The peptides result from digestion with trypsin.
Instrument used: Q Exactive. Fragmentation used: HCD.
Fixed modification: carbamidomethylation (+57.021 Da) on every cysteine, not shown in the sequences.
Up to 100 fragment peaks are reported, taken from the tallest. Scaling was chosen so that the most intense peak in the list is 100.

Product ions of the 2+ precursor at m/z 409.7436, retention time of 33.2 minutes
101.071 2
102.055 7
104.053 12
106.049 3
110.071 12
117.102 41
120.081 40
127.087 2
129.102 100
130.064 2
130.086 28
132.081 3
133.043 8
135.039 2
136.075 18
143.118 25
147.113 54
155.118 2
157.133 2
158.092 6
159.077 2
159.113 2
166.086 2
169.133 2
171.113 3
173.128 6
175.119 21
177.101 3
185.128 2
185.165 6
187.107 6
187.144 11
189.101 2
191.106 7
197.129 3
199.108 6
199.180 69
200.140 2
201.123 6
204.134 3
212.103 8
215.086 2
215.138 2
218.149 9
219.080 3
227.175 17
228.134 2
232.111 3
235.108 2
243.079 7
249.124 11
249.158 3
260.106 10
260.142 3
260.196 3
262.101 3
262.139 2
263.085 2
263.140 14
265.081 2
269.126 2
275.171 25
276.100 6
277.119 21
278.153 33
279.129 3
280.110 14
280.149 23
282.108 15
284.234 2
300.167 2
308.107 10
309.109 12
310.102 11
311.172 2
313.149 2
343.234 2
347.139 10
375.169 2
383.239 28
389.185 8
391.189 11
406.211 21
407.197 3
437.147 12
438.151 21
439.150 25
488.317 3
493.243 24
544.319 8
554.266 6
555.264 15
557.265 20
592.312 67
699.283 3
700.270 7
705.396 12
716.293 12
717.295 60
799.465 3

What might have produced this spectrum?
LIVSMGAK, firm

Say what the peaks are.
129.102 = y1-H2O, 199.180 = a2, 592.312 = y6, 147.113 = y1, 130.086 = y1-NH3, 275.171 = y3, 493.243 = y5, 406.211 = y4, 227.175 = b2, 705.396 = y7, 104.053 = M immonium, 347.139 = SMGA internal, 260.106 = MGA internal, 218.149 = y2, 544.319 = b5, 389.185 = y4-NH3, 201.123 = y2-NH3, 276.100 = SMG internal, 375.169 = VSMG internal, 200.140 = y2-H2O

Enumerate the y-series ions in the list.
y1, y2, y3, y4, y5, y6 and y7.